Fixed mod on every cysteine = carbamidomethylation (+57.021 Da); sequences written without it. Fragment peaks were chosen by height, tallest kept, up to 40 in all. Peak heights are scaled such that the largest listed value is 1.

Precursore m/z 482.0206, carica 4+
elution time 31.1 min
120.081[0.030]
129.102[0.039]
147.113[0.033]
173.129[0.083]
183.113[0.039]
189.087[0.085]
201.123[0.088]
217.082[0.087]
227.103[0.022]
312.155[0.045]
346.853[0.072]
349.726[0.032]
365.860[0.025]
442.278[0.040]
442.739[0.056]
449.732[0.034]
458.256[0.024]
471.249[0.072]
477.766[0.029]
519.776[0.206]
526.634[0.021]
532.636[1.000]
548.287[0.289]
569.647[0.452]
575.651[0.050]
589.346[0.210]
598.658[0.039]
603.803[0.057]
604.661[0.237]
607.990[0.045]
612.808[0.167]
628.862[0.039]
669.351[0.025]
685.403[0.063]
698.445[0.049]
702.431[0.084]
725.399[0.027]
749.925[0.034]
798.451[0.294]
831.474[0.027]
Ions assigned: 147.113: y1 +K; 698.445: y6; 349.726: y6²⁺; 628.862: y11²⁺; 685.403: y12²⁺ +L; 749.925: y13²⁺ +E; 798.451: y14²⁺ +P; 532.636: y14³⁺; 575.651: y15³⁺ +E; 604.661: y16³⁺ +S; 201.123: b2 +LS; 669.351: b6; 129.102: y1-H2O; 183.113: b2-H2O; 312.155: b3-H2O; 173.129: a2; 477.766: precursor-NH3⁴⁺; 189.087: int(SE-CO); 217.082: int(SE); 227.103: int(EP)
Leading candidate: LSEPELGRGCKPVLLEK
Chance of being right: 0.99
Error: +4.2 ppm
Intensity explained: 55%
Cleavages seen: 8 of 16
Observed mass: 1924.053 Da
Order taken from the database: G7-K11, P12-E16

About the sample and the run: Sample conditions: run type: standard. Fragmentation: HCD. Sample: chemically synthesised peptides.